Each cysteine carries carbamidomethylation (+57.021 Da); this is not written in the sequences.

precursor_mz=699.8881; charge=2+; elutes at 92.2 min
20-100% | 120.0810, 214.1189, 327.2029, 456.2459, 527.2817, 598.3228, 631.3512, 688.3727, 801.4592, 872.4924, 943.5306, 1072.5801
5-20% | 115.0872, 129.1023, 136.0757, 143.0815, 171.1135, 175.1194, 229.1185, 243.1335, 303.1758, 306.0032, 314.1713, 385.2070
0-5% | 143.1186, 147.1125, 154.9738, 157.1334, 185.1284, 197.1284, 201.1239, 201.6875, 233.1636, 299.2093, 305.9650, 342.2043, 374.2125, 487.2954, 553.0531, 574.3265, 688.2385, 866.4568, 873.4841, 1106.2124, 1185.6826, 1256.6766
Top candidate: [Carbamyl]-VALEAAIGGSIAGAR [0.90]
PTMs: carbamylation on the N-terminus
Theoretical neutral mass: 1397.7627 Da
Explained intensity: 86%
Cleavages seen: 13 of 14
Protein: Indolepyruvate oxidoreductase subunit IorA (iorA, Q181W5)
Position in protein: 55-69
Fragment matches:
* 115.0872 = a1
* 143.0815 = b1
* 143.1186 = internal IG-CO
* 157.1334 = internal AL-CO
* 171.1135 = internal IG
* 175.1194 = y1
* 185.1284 = internal AL
* 201.1239 = internal SI
* 214.1189 = b2
* 243.1335 = internal LE
* 299.2093 = a3
* 303.1758 = y3
* 314.1713 = internal ALE
* 327.2029 = b3
* 374.2125 = y4
* 385.2070 = internal ALEA
* 456.2459 = b4
* 487.2954 = y5
* 527.2817 = b5
* 574.3265 = y6
* 598.3228 = b6
* 631.3512 = y7
* 688.3727 = y8
* 801.4592 = y9
* 872.4924 = y10
* 943.5306 = y11
* 1072.5801 = y12
* 1256.6766 = y14

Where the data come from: The material is from Clostridioides difficile 630. Sample conditions: strain: 630; material: spores; extract: total spore proteins, urea 8 M. Digested with trypsin. Data were collected with HCD fragmentation on Q Exactive HF.